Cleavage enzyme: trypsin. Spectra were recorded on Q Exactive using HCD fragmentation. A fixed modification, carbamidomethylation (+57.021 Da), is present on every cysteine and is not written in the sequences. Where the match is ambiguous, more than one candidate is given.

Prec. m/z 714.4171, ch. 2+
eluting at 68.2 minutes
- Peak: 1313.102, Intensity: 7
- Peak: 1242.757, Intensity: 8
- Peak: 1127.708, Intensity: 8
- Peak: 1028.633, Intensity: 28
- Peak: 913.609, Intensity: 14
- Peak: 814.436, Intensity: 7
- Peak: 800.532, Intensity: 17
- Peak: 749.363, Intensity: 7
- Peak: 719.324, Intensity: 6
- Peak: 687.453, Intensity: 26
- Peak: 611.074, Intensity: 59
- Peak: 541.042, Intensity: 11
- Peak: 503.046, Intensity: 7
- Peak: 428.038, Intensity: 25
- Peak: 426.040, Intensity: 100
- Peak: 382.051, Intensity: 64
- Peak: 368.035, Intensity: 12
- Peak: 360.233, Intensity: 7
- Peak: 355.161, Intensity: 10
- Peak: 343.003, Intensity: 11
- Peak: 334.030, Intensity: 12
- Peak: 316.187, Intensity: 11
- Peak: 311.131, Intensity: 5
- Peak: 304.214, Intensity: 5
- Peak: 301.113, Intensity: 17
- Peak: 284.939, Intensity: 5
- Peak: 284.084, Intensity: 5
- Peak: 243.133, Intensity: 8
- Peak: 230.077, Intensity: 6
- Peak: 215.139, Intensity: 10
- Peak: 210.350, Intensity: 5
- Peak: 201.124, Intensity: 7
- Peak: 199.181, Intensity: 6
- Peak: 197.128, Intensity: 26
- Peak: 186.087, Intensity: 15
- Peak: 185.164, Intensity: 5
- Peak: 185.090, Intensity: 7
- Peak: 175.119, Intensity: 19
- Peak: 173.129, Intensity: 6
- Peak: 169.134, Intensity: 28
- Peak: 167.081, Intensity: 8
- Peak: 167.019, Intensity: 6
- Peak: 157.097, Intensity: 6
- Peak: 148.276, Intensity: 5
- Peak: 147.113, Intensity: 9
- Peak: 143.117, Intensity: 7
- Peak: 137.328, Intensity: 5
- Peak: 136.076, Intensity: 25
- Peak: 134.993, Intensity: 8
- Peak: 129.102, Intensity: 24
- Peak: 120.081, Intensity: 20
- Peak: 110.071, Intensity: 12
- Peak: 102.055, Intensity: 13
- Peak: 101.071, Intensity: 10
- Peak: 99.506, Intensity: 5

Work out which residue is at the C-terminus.
Residue: arginine (R).

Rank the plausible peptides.
ANDVDLLSILAKR (0.99)

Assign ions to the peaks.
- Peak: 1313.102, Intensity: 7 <n/a>
- Peak: 1242.757, Intensity: 8 <y11>
- Peak: 1127.708, Intensity: 8 <y10>
- Peak: 1028.633, Intensity: 28 <y9>
- Peak: 913.609, Intensity: 14 <y8>
- Peak: 814.436, Intensity: 7 <n/a>
- Peak: 800.532, Intensity: 17 <y7>
- Peak: 749.363, Intensity: 7 <n/a>
- Peak: 719.324, Intensity: 6 <n/a>
- Peak: 687.453, Intensity: 26 <y6>
- Peak: 611.074, Intensity: 59 <n/a>
- Peak: 541.042, Intensity: 11 <n/a>
- Peak: 503.046, Intensity: 7 <n/a>
- Peak: 428.038, Intensity: 25 <n/a>
- Peak: 426.040, Intensity: 100 <n/a>
- Peak: 382.051, Intensity: 64 <n/a>
- Peak: 368.035, Intensity: 12 <n/a>
- Peak: 360.233, Intensity: 7 <n/a>
- Peak: 355.161, Intensity: 10 <n/a>
- Peak: 343.003, Intensity: 11 <n/a>
- Peak: 334.030, Intensity: 12 <n/a>
- Peak: 316.187, Intensity: 11 <n/a>
- Peak: 311.131, Intensity: 5 <n/a>
- Peak: 304.214, Intensity: 5 <n/a>
- Peak: 301.113, Intensity: 17 <b3>
- Peak: 284.939, Intensity: 5 <n/a>
- Peak: 284.084, Intensity: 5 <b3-NH3>
- Peak: 243.133, Intensity: 8 <n/a>
- Peak: 230.077, Intensity: 6 <n/a>
- Peak: 215.139, Intensity: 10 <n/a>
- Peak: 210.350, Intensity: 5 <n/a>
- Peak: 201.124, Intensity: 7 <n/a>
- Peak: 199.181, Intensity: 6 <n/a>
- Peak: 197.128, Intensity: 26 <n/a>
- Peak: 186.087, Intensity: 15 <b2>
- Peak: 185.164, Intensity: 5 <n/a>
- Peak: 185.090, Intensity: 7 <n/a>
- Peak: 175.119, Intensity: 19 <y1>
- Peak: 173.129, Intensity: 6 <n/a>
- Peak: 169.134, Intensity: 28 <n/a>
- Peak: 167.081, Intensity: 8 <n/a>
- Peak: 167.019, Intensity: 6 <n/a>
- Peak: 157.097, Intensity: 6 <n/a>
- Peak: 148.276, Intensity: 5 <n/a>
- Peak: 147.113, Intensity: 9 <n/a>
- Peak: 143.117, Intensity: 7 <n/a>
- Peak: 137.328, Intensity: 5 <n/a>
- Peak: 136.076, Intensity: 25 <n/a>
- Peak: 134.993, Intensity: 8 <n/a>
- Peak: 129.102, Intensity: 24 <n/a>
- Peak: 120.081, Intensity: 20 <n/a>
- Peak: 110.071, Intensity: 12 <n/a>
- Peak: 102.055, Intensity: 13 <n/a>
- Peak: 101.071, Intensity: 10 <n/a>
- Peak: 99.506, Intensity: 5 <n/a>